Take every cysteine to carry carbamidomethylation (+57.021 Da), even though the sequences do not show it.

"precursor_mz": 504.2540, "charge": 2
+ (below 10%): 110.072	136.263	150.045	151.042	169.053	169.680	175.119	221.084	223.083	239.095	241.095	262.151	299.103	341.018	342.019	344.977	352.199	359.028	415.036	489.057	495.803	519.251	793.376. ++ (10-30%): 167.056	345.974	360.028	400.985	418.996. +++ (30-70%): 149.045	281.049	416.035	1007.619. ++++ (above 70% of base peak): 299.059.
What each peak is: 793.376 (y6), 110.072 (imm(H)), 262.151 (y2), 175.119 (y1), 519.251 (y4), 352.199 (b3)
Assignment: TLHHQESR - 85%
Modified residues: none | Chemical formula: C41H66N16O14 | Monoisotopic mass: 1006.4944 Da | Precursor mass error: -1.0 ppm | Backbone bonds with an ion: 5 of 7 | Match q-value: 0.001 | Cleavage: one end was not made by the enzyme

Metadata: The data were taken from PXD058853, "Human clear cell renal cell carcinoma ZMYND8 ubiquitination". Species of origin: Homo sapiens. The study asks how the ubiquitin ligase adaptor SPOP modifies ZMYND8 in clear cell renal cell carcinoma and drives mTOR inhibitor resistance. For this dataset, tagged ZMYND8 was co-expressed with ubiquitin and SPOP in 293T cells and immunopurified (anti-HA or anti-Flag) to map ubiquitination sites. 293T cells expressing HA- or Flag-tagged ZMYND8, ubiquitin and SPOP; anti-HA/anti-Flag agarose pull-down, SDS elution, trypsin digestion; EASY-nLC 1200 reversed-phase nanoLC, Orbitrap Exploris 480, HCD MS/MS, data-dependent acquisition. Experimental condition: strain: HEK293T; material: cell lysate immunoprecipitate; genotype: overexpression of tagged ZMYND8, ubiquitin and SPOP. Cleaved with trypsin. Processing: isotope clusters collapsed and converted to charge 1; other peaks left as measured.